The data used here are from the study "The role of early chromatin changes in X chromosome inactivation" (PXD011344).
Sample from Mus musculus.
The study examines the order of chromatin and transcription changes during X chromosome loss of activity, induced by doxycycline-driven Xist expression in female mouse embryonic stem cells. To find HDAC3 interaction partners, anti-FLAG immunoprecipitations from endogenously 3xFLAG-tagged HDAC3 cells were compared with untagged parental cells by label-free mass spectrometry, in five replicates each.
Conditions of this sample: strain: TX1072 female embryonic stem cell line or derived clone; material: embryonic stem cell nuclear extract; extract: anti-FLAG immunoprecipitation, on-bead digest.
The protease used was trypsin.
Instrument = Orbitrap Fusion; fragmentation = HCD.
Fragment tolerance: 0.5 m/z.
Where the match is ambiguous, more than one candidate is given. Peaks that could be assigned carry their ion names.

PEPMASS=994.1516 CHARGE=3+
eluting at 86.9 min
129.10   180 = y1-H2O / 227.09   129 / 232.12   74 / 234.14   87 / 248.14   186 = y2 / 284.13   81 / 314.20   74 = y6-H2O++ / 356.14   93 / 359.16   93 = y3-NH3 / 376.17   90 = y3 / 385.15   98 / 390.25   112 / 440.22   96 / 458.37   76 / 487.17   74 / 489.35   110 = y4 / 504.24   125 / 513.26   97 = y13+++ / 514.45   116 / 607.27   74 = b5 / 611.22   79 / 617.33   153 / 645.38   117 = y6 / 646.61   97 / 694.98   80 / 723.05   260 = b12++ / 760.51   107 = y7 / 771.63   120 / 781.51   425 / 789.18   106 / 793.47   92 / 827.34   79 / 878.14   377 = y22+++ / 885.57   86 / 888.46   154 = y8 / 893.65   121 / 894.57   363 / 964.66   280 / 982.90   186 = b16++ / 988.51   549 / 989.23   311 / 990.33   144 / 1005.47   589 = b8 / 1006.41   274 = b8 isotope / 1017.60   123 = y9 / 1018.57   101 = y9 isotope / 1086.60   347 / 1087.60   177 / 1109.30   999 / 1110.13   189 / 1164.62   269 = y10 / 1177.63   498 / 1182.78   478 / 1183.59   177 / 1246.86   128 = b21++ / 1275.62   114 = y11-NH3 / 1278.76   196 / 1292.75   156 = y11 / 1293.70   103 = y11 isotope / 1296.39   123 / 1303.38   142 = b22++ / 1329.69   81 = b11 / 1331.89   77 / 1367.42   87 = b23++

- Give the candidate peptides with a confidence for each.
  FSDTRPWDPLNDMIQFEKDGVIQTK [0.99]

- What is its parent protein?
  Oxysterol-binding protein-related protein 8 (Osbpl8, B9EJ86), residues 745 to 769.

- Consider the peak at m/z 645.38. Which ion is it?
  The m/z 645.38 peak is y6, meaning the last 6 residues (GVIQTK), charge 1+.